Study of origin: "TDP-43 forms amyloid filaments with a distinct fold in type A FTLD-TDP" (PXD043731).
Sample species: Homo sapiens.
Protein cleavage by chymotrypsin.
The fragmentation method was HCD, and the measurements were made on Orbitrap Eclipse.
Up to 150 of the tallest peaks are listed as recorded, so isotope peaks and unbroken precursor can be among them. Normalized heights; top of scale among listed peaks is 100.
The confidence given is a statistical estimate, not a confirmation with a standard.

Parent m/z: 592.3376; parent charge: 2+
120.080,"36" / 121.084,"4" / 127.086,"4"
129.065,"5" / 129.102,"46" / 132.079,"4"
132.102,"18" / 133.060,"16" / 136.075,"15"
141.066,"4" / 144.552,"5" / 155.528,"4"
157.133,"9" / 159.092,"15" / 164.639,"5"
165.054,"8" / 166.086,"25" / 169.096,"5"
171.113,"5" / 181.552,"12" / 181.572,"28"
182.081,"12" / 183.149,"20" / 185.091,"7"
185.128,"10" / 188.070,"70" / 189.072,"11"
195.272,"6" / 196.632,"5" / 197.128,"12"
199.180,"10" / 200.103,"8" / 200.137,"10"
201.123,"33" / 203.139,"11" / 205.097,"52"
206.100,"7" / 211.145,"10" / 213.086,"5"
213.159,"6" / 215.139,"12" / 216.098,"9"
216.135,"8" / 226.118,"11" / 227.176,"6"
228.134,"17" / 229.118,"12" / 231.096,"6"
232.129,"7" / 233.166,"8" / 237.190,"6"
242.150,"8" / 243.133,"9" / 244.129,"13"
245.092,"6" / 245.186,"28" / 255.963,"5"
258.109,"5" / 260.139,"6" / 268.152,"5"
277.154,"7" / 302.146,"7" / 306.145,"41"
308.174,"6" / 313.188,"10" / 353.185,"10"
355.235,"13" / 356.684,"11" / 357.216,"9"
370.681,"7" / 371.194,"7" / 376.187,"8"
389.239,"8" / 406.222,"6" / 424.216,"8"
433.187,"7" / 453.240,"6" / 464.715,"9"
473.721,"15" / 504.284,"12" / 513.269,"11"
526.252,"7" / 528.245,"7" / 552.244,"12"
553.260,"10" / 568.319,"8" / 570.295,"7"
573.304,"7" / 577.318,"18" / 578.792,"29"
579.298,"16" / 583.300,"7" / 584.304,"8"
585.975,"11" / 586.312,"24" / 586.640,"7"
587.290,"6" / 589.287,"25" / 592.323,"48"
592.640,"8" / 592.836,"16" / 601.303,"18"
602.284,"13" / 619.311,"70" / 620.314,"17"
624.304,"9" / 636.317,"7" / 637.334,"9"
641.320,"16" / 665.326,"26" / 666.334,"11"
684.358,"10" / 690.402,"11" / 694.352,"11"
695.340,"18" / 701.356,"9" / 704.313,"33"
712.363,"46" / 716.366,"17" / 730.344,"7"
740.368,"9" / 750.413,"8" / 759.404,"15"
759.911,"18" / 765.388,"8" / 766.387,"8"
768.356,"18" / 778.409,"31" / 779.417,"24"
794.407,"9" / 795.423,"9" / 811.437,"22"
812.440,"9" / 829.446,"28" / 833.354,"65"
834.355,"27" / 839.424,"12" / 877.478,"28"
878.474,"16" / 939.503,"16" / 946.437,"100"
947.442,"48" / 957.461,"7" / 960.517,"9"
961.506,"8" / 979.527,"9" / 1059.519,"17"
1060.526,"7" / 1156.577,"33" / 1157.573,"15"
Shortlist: {"QALQEAAVQLL": "90%"}
Error: -0.2 ppm | Share of listed intensity explained: 12% | Observed mass: 1182.661 Da
Peak annotations:
| m/z | ion |
|---|---|
| 132.102 | y1+ |
| 245.186 | y2+ |
| 200.103 | b2+ |
| 313.188 | b3+ |
| 570.295 | b5+ |
| 641.320 | b6+ |
| 712.363 | b7+ |
| 811.437 | b8+ |
| 939.503 | b9+ |
| 227.176 | y2-H2O+ |
| 355.235 | y3-H2O+ |
| 424.216 | b4-NH3+ |
| 553.260 | b5-NH3+ |
| 624.304 | b6-NH3+ |
| 694.352 | b7-H2O+ |
| 695.340 | b7-NH3+ |
| 794.407 | b8-NH3+ |
| 812.440 | b8+ iso1 |